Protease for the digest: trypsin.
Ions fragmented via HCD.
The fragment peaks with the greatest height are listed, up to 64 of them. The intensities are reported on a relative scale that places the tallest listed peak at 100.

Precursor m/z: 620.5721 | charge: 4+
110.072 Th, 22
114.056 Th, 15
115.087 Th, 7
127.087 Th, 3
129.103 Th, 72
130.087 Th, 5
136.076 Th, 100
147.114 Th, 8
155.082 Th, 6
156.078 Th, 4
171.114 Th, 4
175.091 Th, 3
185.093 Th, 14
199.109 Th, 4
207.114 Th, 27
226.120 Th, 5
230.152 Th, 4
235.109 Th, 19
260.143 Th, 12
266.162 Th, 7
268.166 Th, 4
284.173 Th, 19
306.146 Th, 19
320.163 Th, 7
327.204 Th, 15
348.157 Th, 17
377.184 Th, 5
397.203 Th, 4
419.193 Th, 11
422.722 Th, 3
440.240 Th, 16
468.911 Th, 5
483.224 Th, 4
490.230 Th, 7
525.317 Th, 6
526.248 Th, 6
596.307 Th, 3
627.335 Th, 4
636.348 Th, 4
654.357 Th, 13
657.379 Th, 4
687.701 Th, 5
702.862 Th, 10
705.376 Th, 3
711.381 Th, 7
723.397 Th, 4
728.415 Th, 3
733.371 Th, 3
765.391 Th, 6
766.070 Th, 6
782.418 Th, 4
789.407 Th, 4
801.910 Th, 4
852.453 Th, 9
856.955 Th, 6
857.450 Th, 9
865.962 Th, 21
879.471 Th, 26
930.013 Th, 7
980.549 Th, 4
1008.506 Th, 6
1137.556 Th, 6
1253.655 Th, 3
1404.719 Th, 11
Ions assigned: 110.07 immonium H, 114.06 b1, 127.09 int. PG-CO, 129.10 y1-H2O, 130.09 y1-NH3, 136.08 immonium Y, 147.11 y1, 155.08 int. PG, 171.11 int. GL, 185.09 b2, 199.11 int. PT, 207.11 int. AY-CO, 226.12 int. PQ, 230.15 int. TK, 235.11 int. AY, 260.14 int. MK, 266.16 y2-H2O, 268.17 int. PGL, 284.17 y2, 306.15 int. AYA, 320.16 a3, 327.20 int. KPT, 348.16 b3, 377.18 int. AYAA, 419.19 b4, 440.24 y7^2+, 468.91 y12^3+, 483.22 int. PQEQ, 490.23 b5, 525.32 y4, 596.31 int. PQEQI, 636.35 y5-H2O, 654.36 y5, 687.70 y18^3+, 702.86 y12^2+, 711.38 y19^3+, 733.37 int. PQEQIH, 765.39 y6-NH3, 782.42 y6, 789.41 y21^3+, 856.96 y15-H2O^2+, 857.45 y15-NH3^2+, 865.96 y15^2+, 879.47 y7, 930.01 y16^2+, 1137.56 y9, 1404.72 y12
Candidate peptides:
1. (ac)-AAYAAMKPTKPGLEEPQEQIHK (99%)
Calculated mass: 2478.2577 Da
Mass error: +0.6 ppm
Matched intensity: 89%
Bonds covered: 15 of 21
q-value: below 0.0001
Neutral mass: 2478.259 Da
Order not fixed by the main ion series: P8-K10, P11-L13, Q19-I20